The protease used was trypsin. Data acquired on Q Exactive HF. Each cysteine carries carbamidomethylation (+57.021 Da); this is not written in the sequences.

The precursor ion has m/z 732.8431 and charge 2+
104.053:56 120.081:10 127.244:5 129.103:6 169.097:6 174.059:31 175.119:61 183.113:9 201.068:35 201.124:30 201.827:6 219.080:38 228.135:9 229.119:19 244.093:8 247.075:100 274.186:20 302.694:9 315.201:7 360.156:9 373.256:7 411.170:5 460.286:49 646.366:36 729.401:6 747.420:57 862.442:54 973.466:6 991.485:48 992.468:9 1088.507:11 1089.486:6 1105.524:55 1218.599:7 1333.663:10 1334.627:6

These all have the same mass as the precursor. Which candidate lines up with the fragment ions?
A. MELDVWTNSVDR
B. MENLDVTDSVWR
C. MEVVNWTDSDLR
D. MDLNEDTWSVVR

D, which is MDLNEDTWSVVR. The b and y ions that match come to 2 for A, 3 for B, 4 for C and 12 for D.

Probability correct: 99%
Interpreted peaks:
ion	m/z
y1 +R	175.119
y2 +V	274.186
y3 +V	373.256
y4 +S	460.286
y5 +W	646.366
y6 +T	747.420
y7 +D	862.442
y8 +E	991.485
y9 +N	1105.524
y10 +L	1218.599
b2 +MD	247.075
b3 +L	360.156
y6-H2O	729.401
y8-H2O	973.466
y9-NH3	1088.507
a2	219.080
DL-CO internal	201.124
LN internal	228.135
DL internal	229.119
NE internal	244.093
Imm-M	104.053